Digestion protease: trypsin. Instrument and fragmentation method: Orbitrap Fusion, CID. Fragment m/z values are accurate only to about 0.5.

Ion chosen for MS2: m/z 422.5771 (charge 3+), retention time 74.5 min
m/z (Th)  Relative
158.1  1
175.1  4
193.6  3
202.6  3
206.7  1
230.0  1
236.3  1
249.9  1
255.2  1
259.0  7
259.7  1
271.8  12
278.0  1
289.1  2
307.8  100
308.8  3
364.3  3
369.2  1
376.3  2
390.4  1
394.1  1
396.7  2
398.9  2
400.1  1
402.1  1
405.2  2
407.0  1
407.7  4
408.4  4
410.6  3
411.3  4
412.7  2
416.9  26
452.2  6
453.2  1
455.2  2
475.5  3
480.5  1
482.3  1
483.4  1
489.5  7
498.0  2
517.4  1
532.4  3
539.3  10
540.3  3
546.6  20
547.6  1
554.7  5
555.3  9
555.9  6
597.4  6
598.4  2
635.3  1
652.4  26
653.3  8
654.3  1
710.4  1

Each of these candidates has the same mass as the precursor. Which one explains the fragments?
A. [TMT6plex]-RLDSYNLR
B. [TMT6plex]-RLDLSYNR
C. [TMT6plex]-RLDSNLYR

Candidate B. b and y ions with a match: 8 for A, 12 for B and 7 for C.

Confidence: very high, 99%
Peak assignments: {"175.1": "y1", "193.6": "b1(2+)", "289.1": "y2", "307.8": "b3(2+)", "364.3": "b4(2+)", "407.7": "b5(2+)", "416.9": "prec-18(3+)", "452.2": "y3", "453.2": "y3+i", "489.5": "b6(2+)", "539.3": "y4", "540.3": "y4+i", "546.6": "b7(2+)", "597.4": "b3-17", "598.4": "b3-17+i", "652.4": "y5", "653.3": "y5+i"}